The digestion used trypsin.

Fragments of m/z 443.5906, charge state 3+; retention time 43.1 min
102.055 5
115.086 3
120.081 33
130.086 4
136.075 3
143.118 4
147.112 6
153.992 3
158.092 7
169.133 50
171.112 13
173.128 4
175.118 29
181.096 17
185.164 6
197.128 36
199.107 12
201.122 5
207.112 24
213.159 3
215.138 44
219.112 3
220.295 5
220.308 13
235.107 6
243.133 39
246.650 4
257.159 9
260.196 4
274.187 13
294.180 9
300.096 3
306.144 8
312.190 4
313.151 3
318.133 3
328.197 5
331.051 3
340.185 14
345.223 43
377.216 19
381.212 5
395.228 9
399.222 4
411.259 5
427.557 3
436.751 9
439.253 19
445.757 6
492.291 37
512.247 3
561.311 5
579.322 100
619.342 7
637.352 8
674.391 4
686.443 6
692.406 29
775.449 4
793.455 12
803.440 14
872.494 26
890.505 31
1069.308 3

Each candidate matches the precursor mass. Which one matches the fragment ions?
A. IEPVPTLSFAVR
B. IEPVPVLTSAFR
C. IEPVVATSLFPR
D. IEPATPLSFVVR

Answer A: IEPVPTLSFAVR. The b and y ion matches total 14 for A, 7 for B, 6 for C and 4 for D.

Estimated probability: 99%
Peak identities: 102.055 [immonium E] | 120.081 [immonium F] | 143.118 [int(AV-CO)] | 158.092 [y1-NH3] | 169.133 [int(PV-CO)] | 171.112 [int(AV)] | 173.128 [int(LS-CO)] | 175.118 [y1] | 181.096 [int(PT-H2O)] | 197.128 [int(PV)] | 199.107 [int(PT)] | 201.122 [int(LS)] | 207.112 [int(SF-CO)] | 215.138 [a2] | 219.112 [int(FA)] | 235.107 [int(SF)] | 243.133 [b2] | 246.650 [y4++] | 257.159 [y2-NH3] | 274.187 [y2] | 294.180 [int(PVP)] | 306.144 [int(SFA)] | 312.190 [a3] | 328.197 [y3-NH3] | 340.185 [b3] | 345.223 [y3] | 395.228 [int(PVPT)] | 399.222 [int(PTLS)] | 411.259 [a4] | 436.751 [y8-H2O++] | 439.253 [b4] | 445.757 [y8++] | 492.291 [y4] | 561.311 [y5-H2O] | 579.322 [y5] | 619.342 [b6-H2O] | 637.352 [b6] | 674.391 [y6-H2O] | 692.406 [y6] | 775.449 [y7-H2O] | 793.455 [y7] | 872.494 [y8-H2O] | 890.505 [y8]